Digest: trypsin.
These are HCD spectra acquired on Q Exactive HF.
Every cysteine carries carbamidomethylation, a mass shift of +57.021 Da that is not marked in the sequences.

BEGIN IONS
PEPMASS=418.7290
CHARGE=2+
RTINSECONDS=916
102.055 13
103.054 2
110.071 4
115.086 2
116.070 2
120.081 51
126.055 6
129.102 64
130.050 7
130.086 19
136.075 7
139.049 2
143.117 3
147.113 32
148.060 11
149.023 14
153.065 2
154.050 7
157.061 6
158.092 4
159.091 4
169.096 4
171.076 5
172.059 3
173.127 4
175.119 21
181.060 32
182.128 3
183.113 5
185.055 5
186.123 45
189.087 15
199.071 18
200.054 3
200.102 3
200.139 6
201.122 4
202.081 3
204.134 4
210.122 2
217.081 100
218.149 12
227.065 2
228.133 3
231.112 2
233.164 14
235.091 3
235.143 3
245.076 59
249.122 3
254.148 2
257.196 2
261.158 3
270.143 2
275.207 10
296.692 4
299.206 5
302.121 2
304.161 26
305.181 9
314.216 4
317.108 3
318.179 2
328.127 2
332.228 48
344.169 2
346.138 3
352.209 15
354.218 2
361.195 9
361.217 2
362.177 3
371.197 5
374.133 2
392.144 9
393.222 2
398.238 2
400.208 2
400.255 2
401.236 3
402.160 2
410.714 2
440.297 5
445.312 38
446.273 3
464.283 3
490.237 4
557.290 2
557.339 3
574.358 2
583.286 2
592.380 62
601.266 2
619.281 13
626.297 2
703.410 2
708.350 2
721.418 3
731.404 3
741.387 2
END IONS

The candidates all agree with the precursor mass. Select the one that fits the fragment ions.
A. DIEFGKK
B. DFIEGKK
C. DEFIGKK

C; DEFIGKK.

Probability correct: 99%
Labelled peaks:
102.055  Imm-E
120.081  Imm-F
129.102  y1-H2O
130.086  y1-NH3
147.113  y1
186.123  internal-GK
217.081  a2
227.065  b2-H2O
233.164  internal-FI-CO
245.076  b2
257.196  y2-H2O
261.158  internal-FI
275.207  y2
296.692  y5++
299.206  internal-IGK
314.216  y3-H2O
318.179  internal-FIG
332.228  y3
352.209  y6-H2O++
361.217  y6++
374.133  b3-H2O
392.144  b3
445.312  y4
446.273  internal-FIGK
592.380  y5
703.410  y6-H2O
721.418  y6